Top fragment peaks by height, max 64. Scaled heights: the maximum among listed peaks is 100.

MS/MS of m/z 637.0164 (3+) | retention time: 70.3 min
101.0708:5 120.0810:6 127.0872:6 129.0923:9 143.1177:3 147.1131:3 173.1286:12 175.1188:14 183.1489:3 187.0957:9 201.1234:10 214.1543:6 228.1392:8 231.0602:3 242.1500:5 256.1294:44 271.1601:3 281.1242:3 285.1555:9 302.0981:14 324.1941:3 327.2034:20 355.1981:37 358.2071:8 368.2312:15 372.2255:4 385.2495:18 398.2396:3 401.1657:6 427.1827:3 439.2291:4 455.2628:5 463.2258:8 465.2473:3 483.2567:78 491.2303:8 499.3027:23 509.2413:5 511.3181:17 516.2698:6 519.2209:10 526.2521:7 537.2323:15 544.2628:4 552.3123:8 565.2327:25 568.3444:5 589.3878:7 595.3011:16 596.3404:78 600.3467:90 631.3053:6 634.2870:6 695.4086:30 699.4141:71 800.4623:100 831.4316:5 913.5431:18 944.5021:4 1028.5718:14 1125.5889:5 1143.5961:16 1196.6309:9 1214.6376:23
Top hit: (+26)-TAGVQIVADDLTVTNPLR
ID confidence: very likely, 90%
Lower-ranked matches: none
Modified residues: an acetaldehyde adduct on the N-terminus | Calculated mass: 1908.0316 Da | Precursor mass error: -2.2 ppm | Matched intensity: 76% | Bond coverage: 13 of 17 | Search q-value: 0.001 | Measured neutral mass: 1908.027 Da
What each peak is: 101.0708 is imm. Q; 173.1286 is int TV-CO; 175.1188 is y1; 201.1234 is int TV; 214.1543 is int QI-CO; 231.0602 is int DD; 242.1500 is int QI; 256.1294 is b3; 285.1555 is int GVQ; 302.0981 is int ADD; 327.2034 is a4; 355.1981 is b4; 368.2312 is y3-NH3; 398.2396 is int GVQI; 401.1657 is int VADD; 455.2628 is a5; 465.2473 is b5-H2O; 483.2567 is b5; 499.3027 is y4; 568.3444 is a6; 596.3404 is b6; 600.3467 is y5; 695.4086 is b7; 699.4141 is y6; 800.4623 is y7; 913.5431 is y8; 1028.5718 is y9; 1125.5889 is y10-H2O; 1143.5961 is y10; 1196.6309 is y11-H2O; 1214.6376 is y11

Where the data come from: enzyme=trypsin.